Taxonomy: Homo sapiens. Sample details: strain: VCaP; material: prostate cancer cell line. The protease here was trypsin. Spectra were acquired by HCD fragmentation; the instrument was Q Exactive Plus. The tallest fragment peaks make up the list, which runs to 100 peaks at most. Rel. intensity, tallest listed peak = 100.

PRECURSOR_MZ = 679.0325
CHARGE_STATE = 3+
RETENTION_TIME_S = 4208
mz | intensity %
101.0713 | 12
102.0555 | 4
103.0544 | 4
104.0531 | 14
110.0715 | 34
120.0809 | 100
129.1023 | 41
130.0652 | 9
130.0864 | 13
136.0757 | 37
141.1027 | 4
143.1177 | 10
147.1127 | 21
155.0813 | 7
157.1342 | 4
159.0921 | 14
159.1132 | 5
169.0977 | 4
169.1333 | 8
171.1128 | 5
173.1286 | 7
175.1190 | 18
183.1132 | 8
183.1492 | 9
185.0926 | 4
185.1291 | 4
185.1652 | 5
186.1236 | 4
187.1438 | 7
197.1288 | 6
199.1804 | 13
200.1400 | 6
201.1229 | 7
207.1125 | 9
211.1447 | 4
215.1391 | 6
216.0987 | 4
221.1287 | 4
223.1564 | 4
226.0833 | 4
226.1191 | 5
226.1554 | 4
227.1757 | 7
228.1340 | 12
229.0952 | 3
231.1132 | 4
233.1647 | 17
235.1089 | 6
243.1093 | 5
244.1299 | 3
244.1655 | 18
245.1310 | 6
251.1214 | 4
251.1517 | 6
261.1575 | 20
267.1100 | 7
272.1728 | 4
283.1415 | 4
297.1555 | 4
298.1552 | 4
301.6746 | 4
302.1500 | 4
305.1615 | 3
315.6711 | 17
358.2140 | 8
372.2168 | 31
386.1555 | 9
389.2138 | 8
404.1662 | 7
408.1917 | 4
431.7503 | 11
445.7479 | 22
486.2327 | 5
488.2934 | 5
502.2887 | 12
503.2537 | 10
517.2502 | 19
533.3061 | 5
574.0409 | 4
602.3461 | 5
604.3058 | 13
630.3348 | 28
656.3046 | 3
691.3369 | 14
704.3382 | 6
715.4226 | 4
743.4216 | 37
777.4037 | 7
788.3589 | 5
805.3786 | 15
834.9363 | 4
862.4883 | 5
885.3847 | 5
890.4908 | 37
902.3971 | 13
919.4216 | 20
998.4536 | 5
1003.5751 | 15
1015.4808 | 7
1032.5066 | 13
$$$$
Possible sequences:
1) HEHILLFLLNNSTNQNK, probability 0.99
Mods: none
Molecular formula: C90H143N27O27
Theoretical neutral mass: 2034.0647 Da
Share of listed intensity explained: 64%
Bonds covered: 15 of 16
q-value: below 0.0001
Source protein: Tudor domain-containing protein 1 (TDRD1, Q9BXT4)
Position in protein: 1154-1170
Neutral mass: 2034.076 Da
Residues whose order the peaks leave open: H1-E2
Interpreted peaks:
101.07,Q immonium
102.06,E immonium
110.07,H immonium
120.08,F immonium
129.10,y1-H2O
130.09,y1-NH3
147.11,y1
199.18,IL-CO internal
200.14,LN-CO internal
216.10,TN internal
223.16,HI-CO internal
227.18,IL internal
228.13,LN internal
229.10,NN internal
243.11,NQ internal
244.13,y2-NH3
251.15,HI internal
261.16,y2
267.11,b2
315.67,b5^2
372.22,b6^2
386.16,b3-H2O
389.21,y3
404.17,b3
445.75,b7^2
486.23,y4-NH3
502.29,b8^2
503.25,y4
517.25,b4
604.31,y5
630.33,b5
691.34,y6
715.42,a6
743.42,b6
788.36,y7-NH3
805.38,y7
862.49,a7
890.49,b7
902.40,y8-NH3
919.42,y8
1003.58,b8
1015.48,y9-NH3
1032.51,y9